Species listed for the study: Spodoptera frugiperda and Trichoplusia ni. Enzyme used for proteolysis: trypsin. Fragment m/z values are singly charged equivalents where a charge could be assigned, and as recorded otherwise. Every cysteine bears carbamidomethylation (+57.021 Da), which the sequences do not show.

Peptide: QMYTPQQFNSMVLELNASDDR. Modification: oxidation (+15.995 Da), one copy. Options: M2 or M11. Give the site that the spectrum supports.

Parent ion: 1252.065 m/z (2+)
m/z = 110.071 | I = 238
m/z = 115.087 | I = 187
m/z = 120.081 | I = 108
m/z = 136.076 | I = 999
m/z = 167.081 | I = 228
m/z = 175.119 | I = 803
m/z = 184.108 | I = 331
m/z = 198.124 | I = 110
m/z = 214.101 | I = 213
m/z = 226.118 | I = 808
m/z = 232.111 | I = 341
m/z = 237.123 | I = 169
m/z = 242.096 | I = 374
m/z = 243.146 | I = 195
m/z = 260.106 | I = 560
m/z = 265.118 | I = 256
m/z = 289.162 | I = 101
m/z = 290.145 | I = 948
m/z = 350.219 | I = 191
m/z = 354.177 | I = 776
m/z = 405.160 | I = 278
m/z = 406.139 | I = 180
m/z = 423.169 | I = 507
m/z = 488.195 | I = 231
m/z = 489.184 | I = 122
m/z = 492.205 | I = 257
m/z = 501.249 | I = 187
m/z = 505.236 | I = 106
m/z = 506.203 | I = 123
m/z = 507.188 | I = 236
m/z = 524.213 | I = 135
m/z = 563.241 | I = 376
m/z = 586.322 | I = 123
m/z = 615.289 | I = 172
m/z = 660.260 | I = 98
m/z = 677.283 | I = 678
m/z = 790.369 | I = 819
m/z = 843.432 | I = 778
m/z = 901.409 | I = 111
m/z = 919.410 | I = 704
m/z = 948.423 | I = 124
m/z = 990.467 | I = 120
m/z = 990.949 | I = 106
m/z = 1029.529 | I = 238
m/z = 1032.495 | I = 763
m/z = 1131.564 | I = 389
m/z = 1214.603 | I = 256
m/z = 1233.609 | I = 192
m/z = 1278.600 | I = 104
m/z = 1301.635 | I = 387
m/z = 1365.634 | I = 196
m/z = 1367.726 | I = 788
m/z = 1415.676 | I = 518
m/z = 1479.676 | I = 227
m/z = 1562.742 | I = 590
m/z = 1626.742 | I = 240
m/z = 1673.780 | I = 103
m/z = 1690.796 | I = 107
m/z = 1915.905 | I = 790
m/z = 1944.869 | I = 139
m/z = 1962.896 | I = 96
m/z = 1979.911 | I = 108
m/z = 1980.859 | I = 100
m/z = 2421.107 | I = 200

The modified site is M11, giving QMYTPQQFNSM(ox)VLELNASDDR. Placement on M11 fits b2 at 260.106, b3 at 423.169 and y14 at 1626.742; placement on M2 does not.

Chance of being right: 0.99
Peak identities: {"175.119": "y1", "290.145": "y2", "492.205": "y4", "563.241": "y5", "677.283": "y6", "790.369": "y7", "919.410": "y8", "1032.495": "y9", "1131.564": "y10", "1278.600": "y11", "1365.634": "y12", "1479.676": "y13", "1626.742": "y14", "1979.911": "y17", "990.467": "y17^2", "260.106": "b2", "423.169": "b3", "524.213": "b4", "660.260": "y6-17", "901.409": "y8-18", "1214.603": "y11-64", "1301.635": "y12-64", "1415.676": "y13-64", "1562.742": "y14-64", "1690.796": "y15-64", "1915.905": "y17-64", "1962.896": "y17-17", "242.096": "b2-18", "405.160": "b3-18", "406.139": "b3-17", "506.203": "b4-18", "507.188": "b4-17", "232.111": "a2", "198.124": "int(PQ-28)", "226.118": "int(PQ)", "237.123": "int(YT-28)", "265.118": "int(YT)", "354.177": "int(PQQ)", "501.249": "int(PQQF)", "615.289": "int(PQQFN)", "120.081": "Imm-F", "136.076": "Imm-Y"}